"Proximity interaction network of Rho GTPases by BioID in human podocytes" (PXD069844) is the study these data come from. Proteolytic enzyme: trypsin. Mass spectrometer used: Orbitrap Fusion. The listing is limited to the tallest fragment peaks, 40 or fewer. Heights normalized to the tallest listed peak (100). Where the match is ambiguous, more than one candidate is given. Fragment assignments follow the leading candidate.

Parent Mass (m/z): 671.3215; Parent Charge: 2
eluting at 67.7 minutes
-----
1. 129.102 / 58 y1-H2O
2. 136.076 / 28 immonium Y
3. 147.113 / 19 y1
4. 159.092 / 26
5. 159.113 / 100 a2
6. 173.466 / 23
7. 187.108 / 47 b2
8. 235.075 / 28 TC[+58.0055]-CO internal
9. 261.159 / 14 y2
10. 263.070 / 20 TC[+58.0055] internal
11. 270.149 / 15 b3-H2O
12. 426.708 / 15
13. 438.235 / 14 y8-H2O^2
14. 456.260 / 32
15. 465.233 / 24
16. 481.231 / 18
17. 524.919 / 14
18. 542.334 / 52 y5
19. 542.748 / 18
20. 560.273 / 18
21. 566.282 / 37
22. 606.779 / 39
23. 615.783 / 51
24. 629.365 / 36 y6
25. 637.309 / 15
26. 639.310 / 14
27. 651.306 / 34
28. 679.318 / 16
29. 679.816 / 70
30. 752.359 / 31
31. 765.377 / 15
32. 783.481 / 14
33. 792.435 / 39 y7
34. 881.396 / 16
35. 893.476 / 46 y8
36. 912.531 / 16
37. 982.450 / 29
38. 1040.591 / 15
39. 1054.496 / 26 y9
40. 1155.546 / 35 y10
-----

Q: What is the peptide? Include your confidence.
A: SVTC[+58.0055]TYSPALNK
Probability: 0.99

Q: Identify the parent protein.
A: Cellular tumor antigen p53 (TP53, P04637), residues 121 to 132.

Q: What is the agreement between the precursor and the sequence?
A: Calc. m/z 671.3214, error +0.2 ppm.

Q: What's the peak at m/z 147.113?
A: m/z 147.113, ion y1, the last residue (K), charge 1+.

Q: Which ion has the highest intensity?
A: At m/z 159.113 the ion is a2, which denotes the first 2 residues (SV), charge 1+, minus CO.